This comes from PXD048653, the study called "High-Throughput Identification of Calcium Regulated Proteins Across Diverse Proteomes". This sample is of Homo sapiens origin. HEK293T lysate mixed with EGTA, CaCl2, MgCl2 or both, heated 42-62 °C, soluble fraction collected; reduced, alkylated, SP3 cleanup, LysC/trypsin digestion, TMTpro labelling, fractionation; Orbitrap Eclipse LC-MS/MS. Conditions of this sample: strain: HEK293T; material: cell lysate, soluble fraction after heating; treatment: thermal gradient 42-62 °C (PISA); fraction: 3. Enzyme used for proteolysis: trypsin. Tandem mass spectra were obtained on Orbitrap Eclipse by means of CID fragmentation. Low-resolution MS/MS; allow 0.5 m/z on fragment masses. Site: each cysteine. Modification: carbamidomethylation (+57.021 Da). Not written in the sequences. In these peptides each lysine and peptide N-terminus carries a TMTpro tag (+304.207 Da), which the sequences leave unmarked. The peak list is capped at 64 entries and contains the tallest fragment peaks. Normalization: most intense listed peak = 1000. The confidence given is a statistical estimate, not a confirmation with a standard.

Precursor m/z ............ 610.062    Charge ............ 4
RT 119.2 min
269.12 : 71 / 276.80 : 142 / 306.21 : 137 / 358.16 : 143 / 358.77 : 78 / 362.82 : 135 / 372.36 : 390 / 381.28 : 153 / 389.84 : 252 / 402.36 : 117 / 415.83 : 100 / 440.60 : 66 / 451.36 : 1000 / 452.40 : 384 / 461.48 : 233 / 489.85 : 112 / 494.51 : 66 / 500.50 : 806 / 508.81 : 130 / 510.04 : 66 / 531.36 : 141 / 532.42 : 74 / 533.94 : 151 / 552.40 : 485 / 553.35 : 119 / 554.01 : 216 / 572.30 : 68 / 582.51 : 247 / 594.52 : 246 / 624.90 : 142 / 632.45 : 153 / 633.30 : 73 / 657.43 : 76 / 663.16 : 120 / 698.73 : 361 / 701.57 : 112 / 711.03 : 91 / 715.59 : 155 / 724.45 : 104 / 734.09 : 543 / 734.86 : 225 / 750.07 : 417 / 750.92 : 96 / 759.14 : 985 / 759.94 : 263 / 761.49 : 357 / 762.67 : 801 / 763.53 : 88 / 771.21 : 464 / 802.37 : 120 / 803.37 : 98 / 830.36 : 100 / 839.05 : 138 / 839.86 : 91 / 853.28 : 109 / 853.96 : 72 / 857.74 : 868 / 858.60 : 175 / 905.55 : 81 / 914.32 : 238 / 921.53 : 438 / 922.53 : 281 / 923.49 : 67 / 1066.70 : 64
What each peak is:
451.36 y1 +K
552.40 y2 +T
276.80 y2++
715.59 y3 +Y
759.14 y10++
839.05 y11++ +C
531.36 b2 +LL
632.45 b3 +T
761.49 b4 +E
921.53 b5 +C
452.40 y1 M+1
553.35 y2 M+1
633.30 b3 M+1
922.53 b5 M+1
Best match: LLTECPPMMDTEYTK (confident, 99%)
Elemental formula: C94[13C]14H175N19[15N]4O33S3; Matched intensity: 33%; Backbone bonds with an ion: 7 of 14; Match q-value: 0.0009; Protein match: Exportin-2 (CSE1L, P55060); Measured neutral mass: 2436.219 Da; Order not fixed by the main ion series: L1-L2, P6-E12